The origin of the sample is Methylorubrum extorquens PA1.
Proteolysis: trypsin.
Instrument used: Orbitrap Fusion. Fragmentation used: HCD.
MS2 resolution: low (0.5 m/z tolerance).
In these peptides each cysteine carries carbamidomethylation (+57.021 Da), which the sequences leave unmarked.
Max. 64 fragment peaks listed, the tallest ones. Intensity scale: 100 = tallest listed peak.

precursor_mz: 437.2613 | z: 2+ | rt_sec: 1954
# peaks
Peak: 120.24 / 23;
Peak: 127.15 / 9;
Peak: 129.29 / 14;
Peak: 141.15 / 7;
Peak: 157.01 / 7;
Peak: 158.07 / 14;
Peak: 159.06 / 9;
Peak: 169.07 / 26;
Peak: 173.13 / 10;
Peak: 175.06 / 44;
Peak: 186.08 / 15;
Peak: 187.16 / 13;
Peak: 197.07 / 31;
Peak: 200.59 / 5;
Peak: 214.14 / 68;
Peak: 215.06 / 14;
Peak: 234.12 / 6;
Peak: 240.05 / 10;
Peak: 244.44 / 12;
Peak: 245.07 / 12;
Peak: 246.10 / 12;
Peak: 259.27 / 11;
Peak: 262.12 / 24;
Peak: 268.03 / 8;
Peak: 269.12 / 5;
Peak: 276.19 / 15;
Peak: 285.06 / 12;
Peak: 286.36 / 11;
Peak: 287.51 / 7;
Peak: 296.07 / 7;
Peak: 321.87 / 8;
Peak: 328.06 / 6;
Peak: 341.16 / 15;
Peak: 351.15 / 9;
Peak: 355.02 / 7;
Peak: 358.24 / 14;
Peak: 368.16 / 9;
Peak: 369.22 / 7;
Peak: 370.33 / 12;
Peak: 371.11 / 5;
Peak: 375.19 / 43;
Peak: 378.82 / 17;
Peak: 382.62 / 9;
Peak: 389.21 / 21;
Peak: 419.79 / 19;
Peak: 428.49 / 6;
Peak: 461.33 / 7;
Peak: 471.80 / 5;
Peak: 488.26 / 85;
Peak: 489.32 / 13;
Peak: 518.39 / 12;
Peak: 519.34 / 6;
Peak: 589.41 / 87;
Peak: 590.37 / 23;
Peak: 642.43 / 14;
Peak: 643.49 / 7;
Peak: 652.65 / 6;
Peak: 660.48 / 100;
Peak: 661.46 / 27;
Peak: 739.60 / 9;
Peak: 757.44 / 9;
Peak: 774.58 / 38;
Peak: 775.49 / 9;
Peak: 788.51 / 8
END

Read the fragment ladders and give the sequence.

The precursor is at m/z 437.2613, its charge is 2+, and its neutral mass is 872.508 Da.

Starting from water plus a proton (19.018), the y series reads from the C-terminus:
y1 175.06: +156.04 = R
y2 262.12: +87.06 = S
y3 375.19: +113.07 = L/I
y4 488.26: +113.07 = L/I
y5 589.41: +101.15 = T
y6 660.48: +71.07 = A
y7 774.58: +114.10 = N
Gap from the last y ion to MH+: 98.94 = V

Series: b; read from: N-terminus; start: a proton (1.007):
b2 214.14: +213.13 = a gap, perhaps G + R, or N + V
b3 285.06: +70.92 = A

Result: VNATILSR, 872.508 Da (calculated). The steps do not tell L from I, so the letters chosen there are not shown by the ladders.

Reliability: 99%
Peak identities: {"157.01": "y1-H2O", "158.07": "y1-NH3", "175.06": "y1", "186.08": "a2", "197.07": "b2-NH3", "214.14": "b2", "245.07": "y2-NH3", "262.12": "y2", "268.03": "b3-NH3", "285.06": "b3", "358.24": "y3-NH3 or a4", "368.16": "b4-H2O", "375.19": "y3", "428.49": "p-H2O(2+)", "488.26": "y4", "489.32": "y4 M+1", "589.41": "y5", "590.37": "y5 M+1", "642.43": "y6-H2O", "643.49": "y6-H2O M+1", "660.48": "y6", "661.46": "y6 M+1", "757.44": "y7-NH3", "774.58": "y7", "775.49": "y7 M+1"}